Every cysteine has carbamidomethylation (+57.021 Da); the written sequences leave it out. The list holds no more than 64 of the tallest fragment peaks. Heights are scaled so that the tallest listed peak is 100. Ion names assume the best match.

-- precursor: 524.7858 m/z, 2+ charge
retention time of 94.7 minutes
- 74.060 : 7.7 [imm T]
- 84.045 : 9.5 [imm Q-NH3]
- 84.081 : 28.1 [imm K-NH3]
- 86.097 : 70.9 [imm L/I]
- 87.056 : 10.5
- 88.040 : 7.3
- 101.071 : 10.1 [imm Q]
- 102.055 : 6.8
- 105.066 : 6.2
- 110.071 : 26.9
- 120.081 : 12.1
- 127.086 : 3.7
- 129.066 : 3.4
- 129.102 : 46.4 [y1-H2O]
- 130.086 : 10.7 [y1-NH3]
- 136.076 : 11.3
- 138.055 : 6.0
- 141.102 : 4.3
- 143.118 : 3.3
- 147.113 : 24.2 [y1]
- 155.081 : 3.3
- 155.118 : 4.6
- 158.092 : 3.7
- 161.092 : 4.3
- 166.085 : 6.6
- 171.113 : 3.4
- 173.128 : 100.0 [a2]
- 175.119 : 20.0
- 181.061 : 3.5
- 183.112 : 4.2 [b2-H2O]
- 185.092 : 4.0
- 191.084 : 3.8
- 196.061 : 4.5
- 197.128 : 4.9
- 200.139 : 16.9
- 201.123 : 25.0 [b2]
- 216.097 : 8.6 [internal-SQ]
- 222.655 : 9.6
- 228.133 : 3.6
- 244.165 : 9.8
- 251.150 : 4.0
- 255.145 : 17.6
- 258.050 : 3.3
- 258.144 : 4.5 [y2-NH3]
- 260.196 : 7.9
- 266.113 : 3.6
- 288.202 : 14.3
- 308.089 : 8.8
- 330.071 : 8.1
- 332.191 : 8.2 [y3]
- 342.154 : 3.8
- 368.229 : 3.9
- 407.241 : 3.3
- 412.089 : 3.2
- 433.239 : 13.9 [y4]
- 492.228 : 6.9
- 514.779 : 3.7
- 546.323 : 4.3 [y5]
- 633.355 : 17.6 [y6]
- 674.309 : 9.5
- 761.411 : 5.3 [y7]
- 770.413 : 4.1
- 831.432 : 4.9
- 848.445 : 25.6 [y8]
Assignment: SISQSITGQK
Confidence: 0.99
Monoisotopic mass: 1047.5560 Da | Mass error: +1.0 ppm | Explained intensity: 57% | Cleavages seen: 7 of 9 | Source protein: Transcriptional repressor p66-beta (gatad2b, A0A8M1N9R4) | Residues: 636-645 | Observed mass: 1047.557 Da

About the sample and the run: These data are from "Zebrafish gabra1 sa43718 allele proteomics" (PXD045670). The sample is from Danio rerio. The protease here was trypsin. Mass spectrometer used: Q Exactive.